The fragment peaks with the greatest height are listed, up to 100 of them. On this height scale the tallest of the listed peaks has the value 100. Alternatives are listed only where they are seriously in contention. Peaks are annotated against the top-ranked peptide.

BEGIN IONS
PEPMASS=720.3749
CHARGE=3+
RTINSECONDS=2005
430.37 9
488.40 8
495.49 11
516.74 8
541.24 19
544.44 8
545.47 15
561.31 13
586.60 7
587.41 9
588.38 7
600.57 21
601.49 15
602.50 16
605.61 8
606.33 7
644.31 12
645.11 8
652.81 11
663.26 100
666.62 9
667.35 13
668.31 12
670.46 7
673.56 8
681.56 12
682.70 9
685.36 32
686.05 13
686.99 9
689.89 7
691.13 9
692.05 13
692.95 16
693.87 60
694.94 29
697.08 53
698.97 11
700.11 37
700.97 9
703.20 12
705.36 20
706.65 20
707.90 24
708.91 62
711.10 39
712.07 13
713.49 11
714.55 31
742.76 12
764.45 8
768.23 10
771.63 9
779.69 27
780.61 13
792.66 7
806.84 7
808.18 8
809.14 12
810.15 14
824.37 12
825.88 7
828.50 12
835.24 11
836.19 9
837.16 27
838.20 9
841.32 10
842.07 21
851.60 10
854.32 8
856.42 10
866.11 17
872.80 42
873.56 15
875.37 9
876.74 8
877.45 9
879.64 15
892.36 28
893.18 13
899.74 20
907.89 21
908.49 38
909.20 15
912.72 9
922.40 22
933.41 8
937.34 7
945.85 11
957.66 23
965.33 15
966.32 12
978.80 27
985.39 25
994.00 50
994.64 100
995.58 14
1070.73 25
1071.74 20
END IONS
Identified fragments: 430.37 y4, 545.47 b11²⁺, 600.57 y6, 663.26 y19³⁺, 666.62 b13²⁺, 697.08 y20³⁺, 713.49 y7, 714.55 precursor-H2O³⁺, 779.69 y14²⁺, 809.14 b16²⁺, 828.50 y8, 837.16 y15²⁺, 872.80 y16²⁺, 957.66 y9, 978.80 b19²⁺, 994.00 y19²⁺, 1070.73 y10, 1071.74 y10 M+1
ID: ATGDAADNHHVLEDIGILLGK
Estimated probability: 99%
Close rivals: none
Modified residues: none | Monoisotopic mass: 2158.1018 Da | Backbone bonds with an ion: 13 of 20 | Source protein: Imidazoleglycerol-phosphate dehydratase (hisB, A0ABT5USD6) | Position in protein: 56-76 | Measured neutral mass: 2158.103 Da

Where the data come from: Sample from Eubacterium limosum. Sample conditions: strain: ATCC 8486; genome: CP019962.1; material: cells; treatment: gamma-butyrobetaine as growth substrate; dose: 50 mM; medium: defined anaerobic low salt medium. Protein digestion was performed with trypsin. Which instrument? Orbitrap Fusion. Expect fragment mass errors of up to 0.5 m/z.